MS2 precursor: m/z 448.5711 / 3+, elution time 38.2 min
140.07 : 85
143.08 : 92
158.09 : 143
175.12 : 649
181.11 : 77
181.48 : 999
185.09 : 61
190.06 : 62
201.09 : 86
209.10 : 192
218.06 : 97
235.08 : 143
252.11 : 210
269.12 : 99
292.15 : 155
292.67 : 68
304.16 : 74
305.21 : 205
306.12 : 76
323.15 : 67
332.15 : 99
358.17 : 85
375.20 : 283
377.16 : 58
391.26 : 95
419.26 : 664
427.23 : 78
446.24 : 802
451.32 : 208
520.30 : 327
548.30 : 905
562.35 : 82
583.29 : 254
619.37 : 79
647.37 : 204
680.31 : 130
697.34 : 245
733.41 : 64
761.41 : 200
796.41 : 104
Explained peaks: AA internal at 143.08, y1-NH3 at 158.09, y1 at 175.12, HA-CO internal at 181.11, AE internal at 201.09, HA internal at 209.10, NH internal at 252.11, y5++ at 292.15, y2 at 304.16, intact tag at 305.21, NHA internal at 323.15, y3-NH3 at 358.17, y3 at 375.20, a1 at 391.26, b1 at 419.26, y4 at 446.24, a2 at 520.30, b2 at 548.30, y5 at 583.29, a3 at 619.37, b3 at 647.37, y6-NH3 at 680.31, y6 at 697.34, a4 at 733.41, b4 at 761.41, y7 at 796.41
Peptide matches: {"[TMTpro]-NEVNHAAER": "99%"}
Modifications: a TMTpro tag on the N-terminus | Precursor mass error: +0.0 ppm | Explained intensity: 74% | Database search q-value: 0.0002 | Source protein: Leucine-rich repeat-containing protein 1 (Lrrc1, Q80VQ1) | Location: 511-519 | Order taken from the database: none

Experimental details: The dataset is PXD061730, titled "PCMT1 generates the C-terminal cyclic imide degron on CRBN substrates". The study's record names Homo sapiens and Mus musculus. The proteins were cleaved with trypsin. Acquisition details: instrument Orbitrap Eclipse, fragmentation HCD.